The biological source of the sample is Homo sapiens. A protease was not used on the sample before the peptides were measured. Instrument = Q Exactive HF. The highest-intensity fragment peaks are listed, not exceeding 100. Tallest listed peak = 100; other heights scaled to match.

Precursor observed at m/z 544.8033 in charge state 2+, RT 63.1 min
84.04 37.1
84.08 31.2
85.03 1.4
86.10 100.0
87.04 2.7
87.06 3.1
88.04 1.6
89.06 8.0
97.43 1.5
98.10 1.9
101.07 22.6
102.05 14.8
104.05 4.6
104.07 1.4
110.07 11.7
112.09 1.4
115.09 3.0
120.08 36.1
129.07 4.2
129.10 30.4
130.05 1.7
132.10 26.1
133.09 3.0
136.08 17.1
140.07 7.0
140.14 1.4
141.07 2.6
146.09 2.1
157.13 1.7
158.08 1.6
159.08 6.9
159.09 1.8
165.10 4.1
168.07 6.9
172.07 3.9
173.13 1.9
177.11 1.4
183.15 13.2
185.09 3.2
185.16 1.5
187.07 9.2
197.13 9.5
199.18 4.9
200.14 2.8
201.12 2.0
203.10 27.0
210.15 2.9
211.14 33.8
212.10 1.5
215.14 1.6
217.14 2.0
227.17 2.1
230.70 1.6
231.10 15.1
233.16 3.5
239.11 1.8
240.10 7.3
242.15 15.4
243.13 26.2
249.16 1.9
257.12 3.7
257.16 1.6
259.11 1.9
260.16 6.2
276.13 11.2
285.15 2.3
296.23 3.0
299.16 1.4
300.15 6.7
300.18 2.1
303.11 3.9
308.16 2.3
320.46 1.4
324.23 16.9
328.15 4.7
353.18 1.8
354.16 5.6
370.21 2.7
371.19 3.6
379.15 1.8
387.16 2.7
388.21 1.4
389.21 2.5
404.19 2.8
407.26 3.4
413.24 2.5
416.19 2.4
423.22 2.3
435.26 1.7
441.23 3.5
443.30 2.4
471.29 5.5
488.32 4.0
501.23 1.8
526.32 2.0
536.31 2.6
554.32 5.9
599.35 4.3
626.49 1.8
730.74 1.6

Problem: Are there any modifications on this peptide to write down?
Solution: Negative.

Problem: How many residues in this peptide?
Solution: Residue count: 9.

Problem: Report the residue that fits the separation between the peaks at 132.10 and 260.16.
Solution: Subtraction gives 128.06, which matches the residue mass of glutamine (Q) (128.06).

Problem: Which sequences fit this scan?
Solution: TEPLIFQQL (99%)

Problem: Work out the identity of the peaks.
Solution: 84.04 is imm(E-H2O); 86.10 is imm(L/I); 101.07 is imm(Q); 102.05 is imm(E); 120.08 is imm(F); 132.10 is y1; 203.10 is a2; 231.10 is b2; 242.15 is y2-H2O; 243.13 is y2-NH3; 260.16 is y2; 300.15 is a3; 324.23 is PLI internal; 328.15 is b3; 370.21 is y3-H2O; 371.19 is y3-NH3; 404.19 is FQQ internal; 413.24 is a4; 423.22 is b4-H2O; 441.23 is b4; 471.29 is PLIF internal; 526.32 is a5; 536.31 is b5-H2O; 554.32 is b5; 599.35 is PLIFQ internal